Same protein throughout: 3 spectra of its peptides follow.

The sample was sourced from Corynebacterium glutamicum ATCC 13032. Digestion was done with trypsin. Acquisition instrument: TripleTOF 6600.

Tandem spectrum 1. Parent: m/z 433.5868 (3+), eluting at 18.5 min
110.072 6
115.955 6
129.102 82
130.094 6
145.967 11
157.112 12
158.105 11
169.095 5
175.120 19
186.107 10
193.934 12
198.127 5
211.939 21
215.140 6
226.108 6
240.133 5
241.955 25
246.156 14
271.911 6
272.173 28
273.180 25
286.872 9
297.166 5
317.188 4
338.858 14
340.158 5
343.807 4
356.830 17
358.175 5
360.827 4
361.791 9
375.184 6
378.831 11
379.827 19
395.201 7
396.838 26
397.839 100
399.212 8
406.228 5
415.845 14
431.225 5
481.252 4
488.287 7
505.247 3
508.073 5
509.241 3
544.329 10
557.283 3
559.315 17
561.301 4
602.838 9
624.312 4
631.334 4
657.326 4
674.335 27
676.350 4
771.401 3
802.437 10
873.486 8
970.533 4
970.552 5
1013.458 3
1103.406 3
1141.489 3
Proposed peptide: LKSPAKDALEAR
Match probability: 99%
Fragment matches:
ion	m/z
y6	674.335
y1	175.120
y5	559.315
y2	246.156
y7	802.437
y8	873.486
y4	488.287
y3-17	358.175
y6-17	657.326
y9	970.533

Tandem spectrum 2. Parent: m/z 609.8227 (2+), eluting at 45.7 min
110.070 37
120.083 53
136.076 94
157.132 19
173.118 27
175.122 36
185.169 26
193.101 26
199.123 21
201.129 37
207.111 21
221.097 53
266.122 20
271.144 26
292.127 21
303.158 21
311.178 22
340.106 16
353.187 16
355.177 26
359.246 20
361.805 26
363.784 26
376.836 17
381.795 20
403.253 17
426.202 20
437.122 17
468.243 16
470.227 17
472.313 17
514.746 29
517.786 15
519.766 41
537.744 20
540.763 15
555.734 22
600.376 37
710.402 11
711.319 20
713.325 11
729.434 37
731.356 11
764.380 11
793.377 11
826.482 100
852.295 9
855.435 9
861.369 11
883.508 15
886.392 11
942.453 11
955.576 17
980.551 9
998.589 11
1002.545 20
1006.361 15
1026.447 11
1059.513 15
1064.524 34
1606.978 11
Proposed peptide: GYATPEQIAIR
Match probability: 90%
Fragment matches:
ion	m/z
y7	826.482
Y immonium	136.076
y5	600.376
y6	729.434
b3	292.127
y3	359.246
y9-18	980.551

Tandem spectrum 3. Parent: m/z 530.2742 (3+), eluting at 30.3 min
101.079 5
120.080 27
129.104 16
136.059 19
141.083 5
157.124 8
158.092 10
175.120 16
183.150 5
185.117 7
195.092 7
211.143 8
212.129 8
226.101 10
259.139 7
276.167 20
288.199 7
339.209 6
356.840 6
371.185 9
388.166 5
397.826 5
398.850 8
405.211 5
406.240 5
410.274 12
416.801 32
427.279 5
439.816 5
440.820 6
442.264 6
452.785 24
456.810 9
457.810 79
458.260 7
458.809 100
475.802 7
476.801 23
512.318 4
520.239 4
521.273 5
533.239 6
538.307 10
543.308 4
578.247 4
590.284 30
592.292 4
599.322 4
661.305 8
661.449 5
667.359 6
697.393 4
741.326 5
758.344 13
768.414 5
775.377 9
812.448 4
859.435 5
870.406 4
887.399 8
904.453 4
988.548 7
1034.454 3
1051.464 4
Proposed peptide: KAPLQFENAGQETR
Match probability: 99%
Fragment matches:
ion	m/z
y5	590.284
F immonium	120.080
y2	276.167
y1	175.120
y7-17	758.344
b4	410.274
y1-17	158.092
y7	775.377
y8-17	887.399
y2-17	259.139
y3	405.211
y9	1051.464
y9-17	1034.454

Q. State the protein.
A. Serine proteases of the peptidase family S9A (Cgl0340, Q8NTG7).

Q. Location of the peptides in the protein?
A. LKSPAKDALEAR (68-79), KAPLQFENAGQETR (433-446), GYATPEQIAIR (546-556).

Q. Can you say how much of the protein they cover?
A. The protein has 706 residues and they cover 37 of them (5%).